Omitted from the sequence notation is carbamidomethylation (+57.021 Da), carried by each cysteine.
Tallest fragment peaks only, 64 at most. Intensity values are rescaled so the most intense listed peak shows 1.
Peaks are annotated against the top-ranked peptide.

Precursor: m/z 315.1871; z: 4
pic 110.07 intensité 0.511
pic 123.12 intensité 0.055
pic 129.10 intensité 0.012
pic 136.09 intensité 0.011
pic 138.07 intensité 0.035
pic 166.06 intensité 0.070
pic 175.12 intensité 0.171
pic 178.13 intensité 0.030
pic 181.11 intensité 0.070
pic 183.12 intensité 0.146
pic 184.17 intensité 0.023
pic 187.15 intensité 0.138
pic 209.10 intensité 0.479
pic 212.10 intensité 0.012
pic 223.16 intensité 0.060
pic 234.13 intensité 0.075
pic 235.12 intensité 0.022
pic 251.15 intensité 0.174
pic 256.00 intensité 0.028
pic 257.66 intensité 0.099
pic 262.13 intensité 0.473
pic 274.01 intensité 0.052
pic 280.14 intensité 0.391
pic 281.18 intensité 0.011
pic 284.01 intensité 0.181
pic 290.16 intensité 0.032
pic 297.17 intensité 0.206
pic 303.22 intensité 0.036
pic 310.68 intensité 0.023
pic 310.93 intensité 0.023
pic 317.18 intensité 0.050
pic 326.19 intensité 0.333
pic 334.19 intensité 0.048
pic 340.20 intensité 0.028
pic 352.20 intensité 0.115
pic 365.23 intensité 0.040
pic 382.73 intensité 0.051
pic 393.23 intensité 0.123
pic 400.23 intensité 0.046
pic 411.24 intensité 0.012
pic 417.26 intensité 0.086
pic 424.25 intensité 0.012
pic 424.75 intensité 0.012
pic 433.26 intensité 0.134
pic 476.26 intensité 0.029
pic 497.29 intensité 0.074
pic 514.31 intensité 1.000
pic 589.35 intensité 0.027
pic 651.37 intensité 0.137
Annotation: 175.12 is y1; 303.22 is y2; 417.26 is y3; 514.31 is y4; 257.66 is y4 2+; 651.37 is y5; 326.19 is y5 2+; 382.73 is y6 2+; 433.26 is y7 2+; 209.10 is b2; 280.14 is b3; 393.23 is b4; 400.23 is y3-NH3; 497.29 is y4-NH3; 424.25 is y7-H2O 2+; 262.13 is b3-H2O; 476.26 is b5-H2O; 589.35 is b6-H2O; 181.11 is a2; 365.23 is a4; 310.68 is parent-H2O 4+; 212.10 is PN internal; 223.16 is LH-CO internal; 235.12 is HP internal; 251.15 is LH internal; 334.19 is TLH-H2O internal; 340.20 is PNK internal; 352.20 is TLH internal; 110.07 is imm. H; 310.93 is parent-H2O 4+ isotope; 424.75 is y7-H2O 2+ isotope
Plausible peptides:
#1 HAAITLHPNKR (99%)
Mods: none
Monoisotopic mass: 1256.7102 Da
Share of listed intensity explained: 81%
Source protein: Chondroitin sulfate synthase 3 (CHSY3, Q70JA7)
Residues: 388-398
Species: Homo sapiens
Precursor neutral mass: 1256.719 Da

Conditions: The sample derives from Homo sapiens. Fragmented by HCD.